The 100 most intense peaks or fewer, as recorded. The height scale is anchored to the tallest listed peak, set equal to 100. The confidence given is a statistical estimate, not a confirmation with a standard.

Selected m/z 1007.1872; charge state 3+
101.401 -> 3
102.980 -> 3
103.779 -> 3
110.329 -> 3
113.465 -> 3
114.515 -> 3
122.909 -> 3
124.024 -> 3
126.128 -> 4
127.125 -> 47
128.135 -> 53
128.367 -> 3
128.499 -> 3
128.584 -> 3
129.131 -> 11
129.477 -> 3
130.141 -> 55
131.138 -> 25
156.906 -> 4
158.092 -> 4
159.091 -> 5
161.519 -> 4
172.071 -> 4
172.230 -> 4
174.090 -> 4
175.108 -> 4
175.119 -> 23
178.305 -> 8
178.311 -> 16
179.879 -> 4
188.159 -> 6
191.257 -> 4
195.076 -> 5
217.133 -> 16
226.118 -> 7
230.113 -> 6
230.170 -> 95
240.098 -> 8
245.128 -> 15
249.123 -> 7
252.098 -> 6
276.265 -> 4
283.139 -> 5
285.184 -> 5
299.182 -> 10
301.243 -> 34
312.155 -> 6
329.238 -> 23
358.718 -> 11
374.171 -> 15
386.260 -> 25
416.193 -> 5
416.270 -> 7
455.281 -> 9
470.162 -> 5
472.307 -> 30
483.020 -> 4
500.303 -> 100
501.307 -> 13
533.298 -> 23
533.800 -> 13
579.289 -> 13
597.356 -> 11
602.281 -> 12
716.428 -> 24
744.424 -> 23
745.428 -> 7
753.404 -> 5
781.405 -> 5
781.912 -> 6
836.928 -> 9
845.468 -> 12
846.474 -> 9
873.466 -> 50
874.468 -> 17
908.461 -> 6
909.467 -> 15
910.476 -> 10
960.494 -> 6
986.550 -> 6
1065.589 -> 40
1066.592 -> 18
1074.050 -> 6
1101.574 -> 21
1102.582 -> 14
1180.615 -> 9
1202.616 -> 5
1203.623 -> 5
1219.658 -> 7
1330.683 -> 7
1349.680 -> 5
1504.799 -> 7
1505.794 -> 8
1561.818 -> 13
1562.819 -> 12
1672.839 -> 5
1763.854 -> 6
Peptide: (tmt)-VGNPFELDTQQGPQVDK(tmt)EQFER
Estimated confidence: near certain
Molecular formula: C127[13C]8H209N33[15N]2O43 | Theoretical neutral mass: 3018.5453 Da | Intensity explained: 82% | Cleavages seen: 17 of 21 | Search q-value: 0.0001 | Precursor neutral mass: 3018.540 Da
Fragment annotation: reporter at 126.128, reporter at 127.125, reporter at 128.135, reporter at 129.131, reporter at 130.141, reporter at 131.138, y1-NH3 at 158.092, internal-GN at 172.071, y1 at 175.119, internal-PF-CO at 217.133, y3^2 at 226.118, internal-TQ at 230.113, whole tag at 230.170, internal-PF at 245.128, internal-QGP at 283.139, a1 at 301.243, b1 at 329.238, internal-PFE at 374.171, b2 at 386.260, internal-GNPF at 416.193, a3 at 472.307, b3 at 500.303, b3 M+1 at 501.307, y6^2 at 533.298, y6^2 M+1 at 533.800, y4 at 579.289, b4 at 597.356, internal-PFELD at 602.281, a5 at 716.428, b5 at 744.424, b5 M+1 at 745.428, y11^2 at 781.405, y11^2 M+1 at 781.912, y12-NH3^2 at 836.928, a6 at 845.468, a6 M+1 at 846.474, b6 at 873.466, b6 M+1 at 874.468, y13^2 at 909.467, b7 at 986.550, y6 at 1065.589, y6 M+1 at 1066.592, y16^2 at 1074.050, b8 at 1101.574, b8 M+1 at 1102.582, y7 at 1180.615, b9 at 1202.616, b9 M+1 at 1203.623, b10 at 1330.683, y10 at 1504.799, y10 M+1 at 1505.794, y11 at 1561.818, y11 M+1 at 1562.819, y12-NH3 at 1672.839

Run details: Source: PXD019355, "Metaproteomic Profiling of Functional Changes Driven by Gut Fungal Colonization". Sample from Mus musculus. Sample conditions: material: jejunal tissue. Digestion of the proteins employed trypsin. Spectra were recorded on Orbitrap Fusion Lumos using HCD fragmentation.